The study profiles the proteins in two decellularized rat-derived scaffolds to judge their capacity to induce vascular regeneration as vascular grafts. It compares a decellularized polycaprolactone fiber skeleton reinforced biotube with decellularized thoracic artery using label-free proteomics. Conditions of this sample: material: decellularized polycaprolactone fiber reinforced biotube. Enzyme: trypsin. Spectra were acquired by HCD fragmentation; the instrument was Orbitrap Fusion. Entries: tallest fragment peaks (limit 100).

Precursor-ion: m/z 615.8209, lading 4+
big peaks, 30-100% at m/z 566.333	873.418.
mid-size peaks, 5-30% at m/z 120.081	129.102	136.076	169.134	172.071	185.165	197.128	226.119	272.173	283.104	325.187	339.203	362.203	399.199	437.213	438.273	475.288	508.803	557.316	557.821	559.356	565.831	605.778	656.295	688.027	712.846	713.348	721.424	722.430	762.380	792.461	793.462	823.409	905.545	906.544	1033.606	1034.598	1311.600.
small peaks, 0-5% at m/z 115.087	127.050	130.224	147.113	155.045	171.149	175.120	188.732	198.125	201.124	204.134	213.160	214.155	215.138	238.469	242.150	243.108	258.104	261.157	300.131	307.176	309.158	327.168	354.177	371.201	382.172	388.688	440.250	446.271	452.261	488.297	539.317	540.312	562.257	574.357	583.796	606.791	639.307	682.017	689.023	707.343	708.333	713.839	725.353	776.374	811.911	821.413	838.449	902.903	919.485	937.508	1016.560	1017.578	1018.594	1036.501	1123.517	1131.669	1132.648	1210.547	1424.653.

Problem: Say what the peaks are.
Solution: y1 +R at 175.120 | y5 at 639.307 | y6 +H at 776.374 | y6++ at 388.688 | y7 +P at 873.418 | y7++ at 437.213 | y8 +Y at 1036.501 | y9 +S at 1123.517 | y9++ at 562.257 | y10 +S at 1210.547 | y10++ at 605.778 | y11 +T at 1311.600 | y11++ at 656.295 | y12 +I at 1424.653 | y12++ at 712.846 | y13++ +V at 762.380 | y14++ +V at 811.911 | y18+++ at 688.027 | b2 +GN at 172.071 | b3 +A at 243.108 | b4 +G at 300.131 | b5 +V at 399.199 | b8 +PQT at 725.353 | b9 +L at 838.449 | b10 +V at 937.508 | b2-NH3 at 155.045 | b4-NH3 at 283.104 | b5-NH3 at 382.172 | b8-H2O at 707.343 | b8-NH3 at 708.333 | b9-NH3 at 821.413 | b10-H2O at 919.485 | b12-H2O at 1131.669 | b12-NH3 at 1132.648 | a5 at 371.201 | internal-PQT-H2O at 309.158 | internal-PQT at 327.168 | internal-PQTL at 440.250 | internal-PQTLV at 539.317 | Y immonium at 136.076 | y12++ 13C at 713.348

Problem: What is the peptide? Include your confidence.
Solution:
1. GNAGVPQTLVVITSSYPHYDVSR: 0.99
Likely also present: VPQIAFVITGGK, 2+, precursor 615.37. Ions: y1 at 147.113 | b2 at 197.128 | y2 at 204.134 | y3 at 261.157 | b3 at 325.187 | y4 at 362.203 | b4 at 438.273 | y5 at 475.288 | y6 at 574.357 | y7 at 721.424 | y8 at 792.461 | y9 at 905.545 | y10 at 1033.606